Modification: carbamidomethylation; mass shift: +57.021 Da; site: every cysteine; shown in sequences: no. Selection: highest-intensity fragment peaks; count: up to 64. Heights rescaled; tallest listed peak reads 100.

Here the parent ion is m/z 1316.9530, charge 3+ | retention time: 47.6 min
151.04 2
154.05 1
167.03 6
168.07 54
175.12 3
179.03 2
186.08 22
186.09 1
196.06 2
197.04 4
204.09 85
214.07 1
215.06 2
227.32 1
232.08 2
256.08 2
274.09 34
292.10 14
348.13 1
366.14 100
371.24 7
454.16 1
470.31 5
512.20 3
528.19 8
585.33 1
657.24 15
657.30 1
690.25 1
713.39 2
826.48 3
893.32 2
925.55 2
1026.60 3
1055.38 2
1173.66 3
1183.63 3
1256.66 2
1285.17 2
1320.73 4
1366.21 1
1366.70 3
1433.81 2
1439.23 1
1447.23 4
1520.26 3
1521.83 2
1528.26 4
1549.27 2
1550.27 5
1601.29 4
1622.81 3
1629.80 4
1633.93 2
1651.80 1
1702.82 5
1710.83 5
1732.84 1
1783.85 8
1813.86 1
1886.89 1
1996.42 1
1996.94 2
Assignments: ox HexNAc-2H2O = 168.07 | y1 = 175.12 | ox HexNAc-H2O = 186.08 | ox HexNAc = 204.09 | ox HexHexNAc = 366.14 | y3 = 371.24 | y4 = 470.31 | ox Hex2HexNAc = 528.19 | y5 = 585.33 | y6 = 713.39 | y7 = 826.48 | y8 = 925.55 | y9 = 1026.60 | y10 = 1173.66 | Y1(2+) = 1183.63 | Y2(2+) = 1285.17 | y11 = 1320.73 | Y3(2+) = 1366.21 | y12 = 1433.81 | Y4(2+) = 1447.23 | Y5(2+) = 1528.26 | y14 = 1633.93
Match: VSNQTLSLFFTVLQDVPVR, glycosylated (about 1785 Da of glycan, composition uncertain), taking the precursor as the M+1 isotope peak 0.90
Precursor neutral mass: 3947.837 Da

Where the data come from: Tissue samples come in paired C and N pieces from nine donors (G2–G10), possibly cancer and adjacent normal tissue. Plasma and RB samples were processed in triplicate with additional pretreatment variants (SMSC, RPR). Conditions of this sample: material: plasma. Enzyme used for proteolysis: trypsin. Peptide fragmentation: HCD.